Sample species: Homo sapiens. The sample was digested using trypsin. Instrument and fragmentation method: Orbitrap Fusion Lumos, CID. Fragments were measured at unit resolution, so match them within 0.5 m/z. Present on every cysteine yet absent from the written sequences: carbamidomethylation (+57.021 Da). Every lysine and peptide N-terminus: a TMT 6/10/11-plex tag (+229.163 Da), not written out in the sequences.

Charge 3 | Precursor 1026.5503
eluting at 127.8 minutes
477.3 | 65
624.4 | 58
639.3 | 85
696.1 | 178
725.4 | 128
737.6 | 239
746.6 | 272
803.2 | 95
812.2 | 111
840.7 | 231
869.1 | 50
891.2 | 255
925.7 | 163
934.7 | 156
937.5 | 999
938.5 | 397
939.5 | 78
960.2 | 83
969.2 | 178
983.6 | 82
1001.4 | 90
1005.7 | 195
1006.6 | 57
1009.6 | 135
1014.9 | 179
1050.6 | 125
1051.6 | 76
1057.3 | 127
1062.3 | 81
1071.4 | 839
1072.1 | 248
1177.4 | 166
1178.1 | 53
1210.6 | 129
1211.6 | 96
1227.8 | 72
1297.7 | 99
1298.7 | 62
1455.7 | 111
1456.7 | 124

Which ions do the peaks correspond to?
477.3 = y2+, 624.4 = y3+, 725.4 = y4+, 937.5 = y6+, 1050.6 = y7+, 1210.6 = y8+, 1297.7 = y9+, 1455.7 = y11+, 639.3 = b10++, 696.1 = b11++, 746.6 = b12++, 812.2 = b13++, 840.7 = b14++, 891.2 = b15++, 934.7 = b16++, 1014.9 = b17++, 1071.4 = b18++, 1177.4 = b20++, 1227.8 = b21++, 737.6 = b12-H2O++, 925.7 = b16-H2O++, 1005.7 = b17-H2O++, 1062.3 = b18-H2O++, 938.5 = y6+ iso1, 1051.6 = y7+ iso1, 1211.6 = y8+ iso1, 1298.7 = y9+ iso1, 1456.7 = y11+ iso1

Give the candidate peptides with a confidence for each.
LRPAAAPLEELTMGTSCLPDTFTK
Conf.: near certain, 99%
Close rivals: nothing close

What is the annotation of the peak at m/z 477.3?
Peak m/z 477.3 -> y2+: the last 2 residues (TK), charge 1+.

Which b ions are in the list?
b10, b11, b12, b13, b14, b15, b16, b17, b18, b20 and b21.